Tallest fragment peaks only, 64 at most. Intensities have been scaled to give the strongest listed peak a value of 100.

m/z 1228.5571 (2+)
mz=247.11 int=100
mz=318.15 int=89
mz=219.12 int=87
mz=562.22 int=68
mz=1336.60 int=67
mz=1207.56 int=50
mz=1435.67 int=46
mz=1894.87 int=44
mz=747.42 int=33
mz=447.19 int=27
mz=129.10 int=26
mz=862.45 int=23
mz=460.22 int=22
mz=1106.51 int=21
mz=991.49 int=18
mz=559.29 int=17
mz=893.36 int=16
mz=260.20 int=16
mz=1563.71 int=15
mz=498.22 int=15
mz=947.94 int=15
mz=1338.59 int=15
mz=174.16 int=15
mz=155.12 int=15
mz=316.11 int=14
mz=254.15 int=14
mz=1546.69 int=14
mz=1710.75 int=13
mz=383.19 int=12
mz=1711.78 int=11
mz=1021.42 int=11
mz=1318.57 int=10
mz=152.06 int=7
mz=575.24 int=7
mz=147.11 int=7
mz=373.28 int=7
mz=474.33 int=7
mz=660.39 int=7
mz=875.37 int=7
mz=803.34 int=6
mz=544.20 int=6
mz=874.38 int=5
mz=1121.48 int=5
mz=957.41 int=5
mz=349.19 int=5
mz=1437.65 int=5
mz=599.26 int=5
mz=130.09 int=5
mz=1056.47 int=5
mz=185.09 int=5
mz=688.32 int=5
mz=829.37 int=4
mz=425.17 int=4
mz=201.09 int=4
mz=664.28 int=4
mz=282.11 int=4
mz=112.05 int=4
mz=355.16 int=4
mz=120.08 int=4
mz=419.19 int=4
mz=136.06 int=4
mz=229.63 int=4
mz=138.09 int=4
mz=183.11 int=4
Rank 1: M[+15.9949]VAEDPSFQVETDEDSGETILK
Confidence in the match: near certain
Error: +2.0 ppm
Share of listed intensity explained: 83%
Bond coverage: 17 of 21
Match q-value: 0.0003
Taxon: Vibrio cholerae
Observed mass: 2455.100 Da
Fragment matches: {"147.11": "y1+", "260.20": "y2+", "373.28": "y3+", "474.33": "y4+", "660.39": "y6+", "747.42": "y7+", "862.45": "y8+", "991.49": "y9+", "1106.51": "y10+", "1207.56": "y11+", "1336.60": "y12+", "1435.67": "y13+", "1563.71": "y14+", "1894.87": "y17+", "947.94": "y17++", "247.11": "b2+", "318.15": "b3+", "447.19": "b4+", "562.22": "b5+", "893.36": "b8+", "1021.42": "b9+", "129.10": "y1-H2O+", "130.09": "y1-NH3+", "1546.69": "y14-NH3+", "183.11": "b2-CH4SO+", "254.15": "b3-CH4SO+", "383.19": "b4-CH4SO+", "498.22": "b5-CH4SO+", "544.20": "b5-H2O+", "829.37": "b8-CH4SO+", "219.12": "a2+", "419.19": "a4+", "185.09": "PS internal", "201.09": "AE internal", "316.11": "AED internal", "559.29": "PSFQV internal", "688.32": "PSFQVE internal", "120.08": "immonium F"}

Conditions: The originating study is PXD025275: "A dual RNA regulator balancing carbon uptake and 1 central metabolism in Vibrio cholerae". Organism of origin: Vibrio cholerae O1 biovar El Tor str. N16961. Sample details: material: cell lysate immunoprecipitate; genotype: wild type with empty vector control; treatment: anti-FLAG pull-down; medium: LB; time: mid-log phase. The digestion used trypsin. MS/MS on Q Exactive Plus, fragmentation by HCD.